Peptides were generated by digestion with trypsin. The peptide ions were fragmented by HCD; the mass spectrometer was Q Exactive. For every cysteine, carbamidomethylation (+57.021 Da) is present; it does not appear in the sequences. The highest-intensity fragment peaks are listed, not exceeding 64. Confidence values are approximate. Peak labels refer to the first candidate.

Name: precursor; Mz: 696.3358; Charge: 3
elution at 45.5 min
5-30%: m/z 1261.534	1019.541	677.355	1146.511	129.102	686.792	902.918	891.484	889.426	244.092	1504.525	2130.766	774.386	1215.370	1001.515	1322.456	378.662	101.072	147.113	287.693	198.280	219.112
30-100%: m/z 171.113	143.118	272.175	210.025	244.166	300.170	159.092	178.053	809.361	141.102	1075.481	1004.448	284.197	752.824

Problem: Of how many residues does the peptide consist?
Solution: Residues: 19.

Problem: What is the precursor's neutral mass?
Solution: 2085.986 Da [(m/z − 1.00728) × 3].

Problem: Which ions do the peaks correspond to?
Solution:
147.113 y1
244.166 y2
774.386 y7
889.426 y8
1004.448 y9
1075.481 y10
1146.511 y11
1261.534 y12
752.824 y14++
809.361 y15++
171.113 b2
284.197 b3
129.102 y1-H2O
686.792 y13-NH3++
143.118 a2
244.092 int DQ
272.175 int LW-CO
300.170 int LW
101.072 Imm-Q
159.092 Imm-W

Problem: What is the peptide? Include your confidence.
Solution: {"AVLWLDQDAADDEDKSAPK": "99%"}

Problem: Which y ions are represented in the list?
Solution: y1, y2, y7, y8, y9, y10, y11, y12, y14 and y15.

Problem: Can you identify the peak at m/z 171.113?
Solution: The peak at m/z 171.113 is b2: the first 2 residues (AV), charge 1+.